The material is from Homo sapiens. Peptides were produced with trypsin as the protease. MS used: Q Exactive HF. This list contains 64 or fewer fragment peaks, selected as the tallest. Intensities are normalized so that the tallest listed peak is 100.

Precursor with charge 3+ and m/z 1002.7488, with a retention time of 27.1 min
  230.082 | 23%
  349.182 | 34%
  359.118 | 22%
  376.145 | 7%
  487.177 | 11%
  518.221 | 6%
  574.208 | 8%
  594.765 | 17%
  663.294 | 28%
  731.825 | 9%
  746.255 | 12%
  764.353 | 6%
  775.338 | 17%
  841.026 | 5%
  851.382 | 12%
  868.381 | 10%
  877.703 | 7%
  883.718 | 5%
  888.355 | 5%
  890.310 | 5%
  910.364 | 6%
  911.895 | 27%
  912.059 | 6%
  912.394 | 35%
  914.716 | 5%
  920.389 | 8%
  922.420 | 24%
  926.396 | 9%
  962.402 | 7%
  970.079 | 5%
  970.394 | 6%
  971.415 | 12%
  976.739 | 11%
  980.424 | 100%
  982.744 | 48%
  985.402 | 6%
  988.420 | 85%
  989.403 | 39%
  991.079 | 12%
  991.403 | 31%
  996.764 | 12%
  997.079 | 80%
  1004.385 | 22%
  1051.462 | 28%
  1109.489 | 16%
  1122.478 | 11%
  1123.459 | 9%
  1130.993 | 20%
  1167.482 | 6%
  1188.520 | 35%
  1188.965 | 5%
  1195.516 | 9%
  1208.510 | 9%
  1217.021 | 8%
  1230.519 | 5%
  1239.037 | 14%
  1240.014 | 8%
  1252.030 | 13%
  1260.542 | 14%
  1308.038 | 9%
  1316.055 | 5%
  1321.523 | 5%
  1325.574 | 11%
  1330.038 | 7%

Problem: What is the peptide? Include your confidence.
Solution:
1. NDEQSGDGSR[+0.9840]HSWSHHHEASTQADSSR - 90%

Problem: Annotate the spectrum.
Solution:
m/z 349.182: y3+
m/z 764.353: y7+
m/z 851.382: y8+
m/z 922.420: y9+
m/z 1051.462: y10+
m/z 1188.520: y11+
m/z 594.765: y11++
m/z 1325.574: y12+
m/z 731.825: y13++
m/z 775.338: y14++
m/z 868.381: y15++
m/z 911.895: y16++
m/z 980.424: y17++
m/z 1130.993: y20++
m/z 1217.021: y22++
m/z 1260.542: y23++
m/z 926.396: y25+++
m/z 359.118: b3+
m/z 487.177: b4+
m/z 574.208: b5+
m/z 746.255: b7+
m/z 890.310: b9+
m/z 518.221: y5-NH3+
m/z 971.415: y17-H2O++
m/z 1122.478: y20-NH3++
m/z 1208.510: y22-NH3++
m/z 1252.030: y23-NH3++
m/z 1316.055: y24-NH3++
m/z 997.079: precursor-NH3+++
m/z 912.394: y16++ isotope